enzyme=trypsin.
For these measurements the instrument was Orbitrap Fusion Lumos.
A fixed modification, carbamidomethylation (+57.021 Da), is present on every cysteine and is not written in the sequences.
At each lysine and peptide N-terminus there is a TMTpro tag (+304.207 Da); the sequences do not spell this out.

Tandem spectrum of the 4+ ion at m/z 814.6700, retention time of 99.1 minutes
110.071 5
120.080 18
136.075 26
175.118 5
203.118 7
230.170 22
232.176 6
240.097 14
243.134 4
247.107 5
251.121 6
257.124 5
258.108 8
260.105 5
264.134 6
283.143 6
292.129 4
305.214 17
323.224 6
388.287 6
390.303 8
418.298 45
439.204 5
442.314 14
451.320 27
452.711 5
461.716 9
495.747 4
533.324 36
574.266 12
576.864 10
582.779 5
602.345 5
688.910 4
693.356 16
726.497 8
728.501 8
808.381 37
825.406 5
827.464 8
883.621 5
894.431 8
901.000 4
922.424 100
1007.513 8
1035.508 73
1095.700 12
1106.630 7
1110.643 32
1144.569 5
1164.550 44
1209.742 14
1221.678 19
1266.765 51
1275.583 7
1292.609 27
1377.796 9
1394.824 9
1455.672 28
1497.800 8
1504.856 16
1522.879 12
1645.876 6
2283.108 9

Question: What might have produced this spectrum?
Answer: IDCDNLEQYFMQQGGGPDKK
Confidence: 99%

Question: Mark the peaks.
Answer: Imm-F 120.080; Imm-Y 136.075; int EQ-H2O 240.097; int LE 243.134; int QQ 257.124; int EQ 258.108; int MQ 260.105; int QY-CO 264.134; int QY 292.129; intact tag 305.214; a(1) 390.303; b(1) 418.298; y(2)^2+ 442.314; y(1) 451.320; b(2) 533.324; y(5)^2+ 576.864; y(8)-H2O^2+ 688.910; b(3) 693.356; b(4) 808.381; y(10)^2+ 827.464; y(2) 883.621; a(5) 894.431; y(11)^2+ 901.000; b(5) 922.424; a(6) 1007.513; b(6) 1035.508; y(4) 1095.700; b(7) 1164.550; y(6) 1209.742; y(7) 1266.765; b(8)-NH3 1275.583; b(8) 1292.609; y(8)-NH3 1377.796; y(8) 1394.824; b(9) 1455.672; y(9) 1522.879

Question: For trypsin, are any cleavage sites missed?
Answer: missed=1; after K19.

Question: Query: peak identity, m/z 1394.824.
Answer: The ion at m/z 1394.824 is y(8), corresponding to the last 8 residues (QGGGPDKK), charge 1+.

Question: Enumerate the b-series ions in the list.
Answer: b1, b2, b3, b4, b5, b6, b7, b8 and b9.

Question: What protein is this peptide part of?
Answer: ATP-dependent RNA helicase DDX1 (Ddx1, Q91VR5), residues 517 to 536.